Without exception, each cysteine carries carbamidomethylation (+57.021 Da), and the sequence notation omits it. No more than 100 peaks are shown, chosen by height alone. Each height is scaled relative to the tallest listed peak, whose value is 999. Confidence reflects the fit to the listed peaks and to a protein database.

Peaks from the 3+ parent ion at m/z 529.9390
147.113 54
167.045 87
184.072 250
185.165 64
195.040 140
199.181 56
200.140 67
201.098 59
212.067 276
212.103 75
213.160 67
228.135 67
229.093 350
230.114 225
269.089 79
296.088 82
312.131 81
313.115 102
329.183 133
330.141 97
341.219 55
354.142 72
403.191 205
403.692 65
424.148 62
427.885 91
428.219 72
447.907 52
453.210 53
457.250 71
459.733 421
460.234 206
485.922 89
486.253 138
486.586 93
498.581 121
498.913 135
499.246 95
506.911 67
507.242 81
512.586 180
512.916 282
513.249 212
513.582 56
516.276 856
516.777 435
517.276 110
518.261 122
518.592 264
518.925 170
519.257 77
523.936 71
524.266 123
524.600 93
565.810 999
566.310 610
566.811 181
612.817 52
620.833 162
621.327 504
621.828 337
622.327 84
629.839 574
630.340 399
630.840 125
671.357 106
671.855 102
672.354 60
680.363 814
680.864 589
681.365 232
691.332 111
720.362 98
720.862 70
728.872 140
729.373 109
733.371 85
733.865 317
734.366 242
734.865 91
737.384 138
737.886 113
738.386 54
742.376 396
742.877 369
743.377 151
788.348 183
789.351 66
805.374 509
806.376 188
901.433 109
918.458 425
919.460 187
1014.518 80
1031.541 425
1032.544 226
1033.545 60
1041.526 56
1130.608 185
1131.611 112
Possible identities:
1. NNTQVLINCRNNK: 0.99
PTMs: only the fixed ones
Elemental formula: C63H110N24O22S
Theoretical neutral mass: 1586.7947 Da
Explained intensity: 71%
Bonds covered: 9 of 12
From protein: Small nuclear ribonucleoprotein Sm D2 (SNRPD2, P62316)
Precursor neutral mass: 1586.795 Da
Identified fragments: y9++ (565.810), y8++ (516.276), y11++ (680.363), y9++ isotope (566.310), y11++ isotope (680.864), y10++ (629.839), y6 (805.374), y10-NH3++ (621.327), y8++ isotope (516.777), y7 (918.458), y8 (1031.541), y7++ (459.733), y10++ isotope (630.340), b2 (229.093), y10-NH3++ isotope (621.828), b2-NH3 (212.067), y11++ 2nd isotope (681.365), y8 isotope (1032.544), internal TQ (230.114), y7++ isotope (460.234), y6++ (403.191), y6 isotope (806.376), y7 isotope (919.460), y9 (1130.608), y6-NH3 (788.348), y9++ 2nd isotope (566.811), y12-NH3++ (728.872), y12++ (737.384), internal TQV (329.183), y10++ 2nd isotope (630.840), p-NH3+++ (524.266), y12++ isotope (737.886), y9 isotope (1131.611), y5 (691.332), y8++ 2nd isotope (517.276), y7-NH3 (901.433), y12-NH3++ isotope (729.373), y11-H2O++ (671.357), b3-NH3 (313.115), y11-H2O++ isotope (671.855), b3 (330.141), p-NH3+++ isotope (524.600), y10-NH3++ 2nd isotope (622.327), b3-H2O (312.131), y8-NH3 (1014.518), internal TQ-H2O (212.103), p-H2O+++ (523.936), internal QV (228.135), internal VL (213.160), internal QV-CO (200.140), y6-NH3 isotope (789.351), y6++ isotope (403.692), internal VL-CO (185.165), y8 2nd isotope (1033.545), y11-H2O++ 2nd isotope (672.354), a2 (201.098), internal QVL (341.219), y1 (147.113), y12++ 2nd isotope (738.386)

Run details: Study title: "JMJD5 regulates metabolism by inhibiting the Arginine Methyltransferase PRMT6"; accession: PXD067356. Organisms in this study: Homo sapiens and Mus musculus. The sample: genotype: JMJD5 catalytically dead mutant. The peptides come from proteins digested with trypsin. Data were collected with HCD fragmentation on Orbitrap Fusion Lumos.